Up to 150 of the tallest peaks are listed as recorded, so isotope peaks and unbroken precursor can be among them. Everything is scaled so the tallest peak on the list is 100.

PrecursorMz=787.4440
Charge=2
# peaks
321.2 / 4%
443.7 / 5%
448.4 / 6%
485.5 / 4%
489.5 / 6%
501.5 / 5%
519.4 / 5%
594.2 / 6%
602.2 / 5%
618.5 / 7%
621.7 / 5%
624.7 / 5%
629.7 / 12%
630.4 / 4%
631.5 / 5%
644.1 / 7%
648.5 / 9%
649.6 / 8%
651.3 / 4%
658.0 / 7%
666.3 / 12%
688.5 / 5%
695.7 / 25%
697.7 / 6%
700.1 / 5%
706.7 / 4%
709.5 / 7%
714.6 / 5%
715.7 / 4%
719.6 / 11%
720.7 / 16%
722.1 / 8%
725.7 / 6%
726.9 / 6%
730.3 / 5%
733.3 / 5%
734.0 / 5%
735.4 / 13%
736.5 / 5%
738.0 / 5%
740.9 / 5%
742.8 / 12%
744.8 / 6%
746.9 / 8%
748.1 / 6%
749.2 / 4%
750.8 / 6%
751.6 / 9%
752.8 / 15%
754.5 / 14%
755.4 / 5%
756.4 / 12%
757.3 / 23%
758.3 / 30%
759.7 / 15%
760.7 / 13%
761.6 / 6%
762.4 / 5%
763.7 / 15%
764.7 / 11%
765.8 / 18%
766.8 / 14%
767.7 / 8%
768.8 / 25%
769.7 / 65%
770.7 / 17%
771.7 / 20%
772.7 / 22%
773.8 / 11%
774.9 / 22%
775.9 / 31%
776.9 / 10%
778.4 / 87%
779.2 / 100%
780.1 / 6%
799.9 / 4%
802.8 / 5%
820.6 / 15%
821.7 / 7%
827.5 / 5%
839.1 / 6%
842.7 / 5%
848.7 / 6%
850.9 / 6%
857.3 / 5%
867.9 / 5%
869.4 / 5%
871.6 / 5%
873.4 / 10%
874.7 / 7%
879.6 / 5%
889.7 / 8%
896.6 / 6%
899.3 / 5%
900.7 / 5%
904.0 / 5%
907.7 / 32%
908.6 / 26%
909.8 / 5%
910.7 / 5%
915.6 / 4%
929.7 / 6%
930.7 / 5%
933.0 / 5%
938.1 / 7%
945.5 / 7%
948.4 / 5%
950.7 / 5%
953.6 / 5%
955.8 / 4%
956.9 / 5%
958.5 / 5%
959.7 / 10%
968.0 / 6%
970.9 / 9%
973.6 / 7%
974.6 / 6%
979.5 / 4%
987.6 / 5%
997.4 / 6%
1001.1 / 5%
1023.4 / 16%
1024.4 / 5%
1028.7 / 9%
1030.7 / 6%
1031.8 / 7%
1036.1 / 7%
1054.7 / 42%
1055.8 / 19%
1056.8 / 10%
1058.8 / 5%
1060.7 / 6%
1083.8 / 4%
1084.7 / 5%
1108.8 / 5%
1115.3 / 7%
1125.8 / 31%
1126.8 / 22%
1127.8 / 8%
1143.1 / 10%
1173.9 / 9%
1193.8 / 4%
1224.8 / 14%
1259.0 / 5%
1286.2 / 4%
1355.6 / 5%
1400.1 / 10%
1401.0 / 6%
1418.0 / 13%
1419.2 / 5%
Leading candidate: RPFLSSNATAQLLR 99%
PTMs: none; Elemental formula: C69H116N22O20; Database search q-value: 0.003; Neutral mass: 1572.873 Da; Order not fixed by the main ion series: R1-S5, N7-A8, T9-R14
What each peak is:
973.6 y9
688.5 b6
873.4 b8
754.5 y7-H2O
1173.9 y11 or b11
778.4 precursor-H2O(2+)

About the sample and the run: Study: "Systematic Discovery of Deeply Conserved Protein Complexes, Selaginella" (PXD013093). The sample was taken from Selaginella moellendorffii. Proteolysis was carried out with trypsin. MS/MS acquired on Orbitrap Fusion Lumos. MS2 resolution: low (0.5 m/z tolerance).